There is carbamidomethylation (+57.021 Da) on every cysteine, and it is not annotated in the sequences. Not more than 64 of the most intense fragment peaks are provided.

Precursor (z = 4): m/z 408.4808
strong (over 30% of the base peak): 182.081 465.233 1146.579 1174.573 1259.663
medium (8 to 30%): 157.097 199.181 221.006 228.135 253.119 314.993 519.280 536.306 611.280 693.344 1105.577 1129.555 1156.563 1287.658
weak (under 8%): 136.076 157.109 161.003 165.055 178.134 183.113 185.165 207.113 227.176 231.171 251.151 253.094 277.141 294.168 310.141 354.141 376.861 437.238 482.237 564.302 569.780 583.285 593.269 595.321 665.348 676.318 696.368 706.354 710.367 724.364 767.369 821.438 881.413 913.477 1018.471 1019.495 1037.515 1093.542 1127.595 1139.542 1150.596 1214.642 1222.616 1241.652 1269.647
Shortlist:
1. RHNGVEKTDHLIVL - very high
Calculated mass: 1629.8951 Da | Error: -0.6 ppm | Bonds covered: 9 of 13
Fragment assignments:
  231.171 y2
  294.168 b2
  465.233 b4
  564.302 b5
  693.344 b6
  821.438 b7
  1037.515 b9
  1174.573 b10
  1287.658 b11
  277.141 b2-NH3
  676.318 b6-NH3
  1019.495 b9-H2O
  1156.563 b10-H2O
  1269.647 b11-H2O
  437.238 a4
  536.306 a5
  665.348 a6
  1146.579 a10
  1259.663 a11
  354.141 TDH internal
  482.237 KTDH internal

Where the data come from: The sample material stems from Caenorhabditis elegans. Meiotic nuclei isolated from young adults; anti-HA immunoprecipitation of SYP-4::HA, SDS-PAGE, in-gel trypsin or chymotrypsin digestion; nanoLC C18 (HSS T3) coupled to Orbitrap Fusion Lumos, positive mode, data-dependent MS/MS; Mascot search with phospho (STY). Recorded for this sample: strain: syp-4::ha(ie29); gfp::cosa-1(meIs8); genotype: HA-tagged SYP-4, GFP-tagged COSA-1; material: meiotic nuclei from germline; time: young adult (48 hours after L1); medium: peptone-enriched nematode growth medium with E. coli OP50; treatment: bait: anti-HA antibody (SYP-4::HA); extract: anti-HA immunoprecipitation, in-gel digestion. Digested with chymotrypsin.